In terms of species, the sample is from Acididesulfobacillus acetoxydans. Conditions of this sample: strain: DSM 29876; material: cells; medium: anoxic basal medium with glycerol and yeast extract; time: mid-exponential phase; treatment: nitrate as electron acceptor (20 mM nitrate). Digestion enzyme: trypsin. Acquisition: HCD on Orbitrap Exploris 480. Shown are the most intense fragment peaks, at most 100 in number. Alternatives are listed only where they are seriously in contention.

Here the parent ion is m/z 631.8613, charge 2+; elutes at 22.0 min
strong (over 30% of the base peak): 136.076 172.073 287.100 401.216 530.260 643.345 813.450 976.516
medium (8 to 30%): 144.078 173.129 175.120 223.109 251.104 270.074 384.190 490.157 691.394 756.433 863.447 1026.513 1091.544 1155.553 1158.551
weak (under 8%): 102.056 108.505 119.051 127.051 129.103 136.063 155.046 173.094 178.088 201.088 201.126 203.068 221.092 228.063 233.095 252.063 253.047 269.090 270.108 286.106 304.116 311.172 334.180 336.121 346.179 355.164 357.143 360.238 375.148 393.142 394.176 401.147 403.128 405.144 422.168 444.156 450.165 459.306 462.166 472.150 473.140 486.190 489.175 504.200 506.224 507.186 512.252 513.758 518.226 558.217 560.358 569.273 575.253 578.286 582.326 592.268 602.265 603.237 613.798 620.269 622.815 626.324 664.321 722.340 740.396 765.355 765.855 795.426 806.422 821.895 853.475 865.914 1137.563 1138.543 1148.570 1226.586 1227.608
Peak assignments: y1 +R 175.12, y6 740.40, y7 +I 853.48, y10++ +PNV 582.33, b3 +VPN 311.17
Top hit: VPNVIHMPLSR
Estimated probability: 0.90
Calculated monoisotopic mass: 1261.6965 Da; Precursor mass error: +9.1 ppm; Species: Acididesulfobacillus acetoxydans; Residues the ladder does not order: P2-N3, H6-S10
Probably mixed in: NGDYGLLEPER, 2+, precursor 631.81. Ions: b2 172.07, b3 287.10, y3 401.22, b4 450.17, b5 507.19, y4 530.26, b6 620.27, y5 643.35, y6 756.43, y7 813.45, y8 976.52, y9 1091.54, y10 1148.57